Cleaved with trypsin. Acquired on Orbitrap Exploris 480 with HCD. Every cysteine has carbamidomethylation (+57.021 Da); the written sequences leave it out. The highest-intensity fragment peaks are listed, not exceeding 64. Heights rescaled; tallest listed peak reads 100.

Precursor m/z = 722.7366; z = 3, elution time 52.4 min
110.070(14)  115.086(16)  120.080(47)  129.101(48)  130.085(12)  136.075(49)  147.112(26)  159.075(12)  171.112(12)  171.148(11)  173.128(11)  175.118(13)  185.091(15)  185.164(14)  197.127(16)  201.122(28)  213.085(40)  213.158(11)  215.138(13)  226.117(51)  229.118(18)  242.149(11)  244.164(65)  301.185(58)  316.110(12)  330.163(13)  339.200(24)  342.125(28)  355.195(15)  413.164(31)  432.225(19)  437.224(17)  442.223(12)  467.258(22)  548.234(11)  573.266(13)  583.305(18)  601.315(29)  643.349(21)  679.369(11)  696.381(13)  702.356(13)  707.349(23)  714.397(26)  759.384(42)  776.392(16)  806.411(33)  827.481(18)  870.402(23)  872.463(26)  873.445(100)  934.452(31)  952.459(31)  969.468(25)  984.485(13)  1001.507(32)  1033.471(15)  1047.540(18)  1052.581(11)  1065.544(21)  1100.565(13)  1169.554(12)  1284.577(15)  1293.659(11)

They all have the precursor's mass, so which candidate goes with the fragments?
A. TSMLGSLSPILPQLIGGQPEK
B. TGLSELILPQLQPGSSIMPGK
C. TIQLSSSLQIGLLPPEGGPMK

B

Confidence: 98%
Interpreted peaks: y1-H2O at 129.101, y1-NH3 at 130.085, y1 at 147.112, b2 at 159.075, a3 at 244.164, y3 at 301.185, int. LSE at 330.163, int. LPQ at 339.200, y4 at 432.225, y9++ at 437.224, int. PGSSI at 442.223, int. PQLQ at 467.258, int. PGSSIM at 573.266, b6-H2O at 583.305, b6 at 601.315, b7-H2O at 696.381, b7 at 714.397, y8 at 776.392, b8 at 827.481, y9 at 873.445, y10 at 1001.507, b10 at 1052.581